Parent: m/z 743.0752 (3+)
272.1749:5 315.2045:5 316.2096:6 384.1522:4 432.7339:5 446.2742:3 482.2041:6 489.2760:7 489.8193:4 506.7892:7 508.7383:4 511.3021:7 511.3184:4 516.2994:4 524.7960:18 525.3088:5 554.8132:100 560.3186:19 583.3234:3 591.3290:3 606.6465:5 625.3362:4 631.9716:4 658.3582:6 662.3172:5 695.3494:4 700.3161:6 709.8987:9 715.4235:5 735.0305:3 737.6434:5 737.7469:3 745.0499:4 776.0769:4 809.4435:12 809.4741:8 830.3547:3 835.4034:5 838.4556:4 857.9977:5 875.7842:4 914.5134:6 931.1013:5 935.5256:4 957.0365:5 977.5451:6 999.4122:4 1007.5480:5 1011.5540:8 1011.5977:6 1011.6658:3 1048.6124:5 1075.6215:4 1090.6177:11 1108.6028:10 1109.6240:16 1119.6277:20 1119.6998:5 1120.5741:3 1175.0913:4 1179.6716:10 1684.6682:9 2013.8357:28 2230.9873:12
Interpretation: LAKGPGGDIPAAAPPAQTAEVPAK
Probability correct: 90%
Other contenders: none
PTMs: none
Chemical formula: C99H163N27O31
Monoisotopic mass: 2226.2008 Da
Precursor error: +1.3 ppm
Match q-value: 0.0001
Source protein: Large ribosomal subunit protein eL19y (RPL19C, P49693)
Measured neutral mass: 2226.204 Da
Residues the ladder does not order: L1-I9, P10-A11, A16-V21, P22-K24
Peak identities: 315.20 is y(3); 489.28 is b(11)²⁺; 524.80 is b(12)²⁺; 525.31 is y(5)-H2O; 554.81 is y(11)²⁺; 560.32 is b(13)²⁺; 709.90 is y(15)²⁺; 809.44 is b(9); 914.51 is y(9); 977.55 is b(11); 1011.55 is y(10); 1108.60 is y(11); 1119.63 is b(13)

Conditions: This sample is of Arabidopsis thaliana origin. The study seeks proteins that interact with the kinase BSK1 in Arabidopsis. Cleaved with trypsin. Precursors were fragmented using CID; instrument: timsTOF Pro.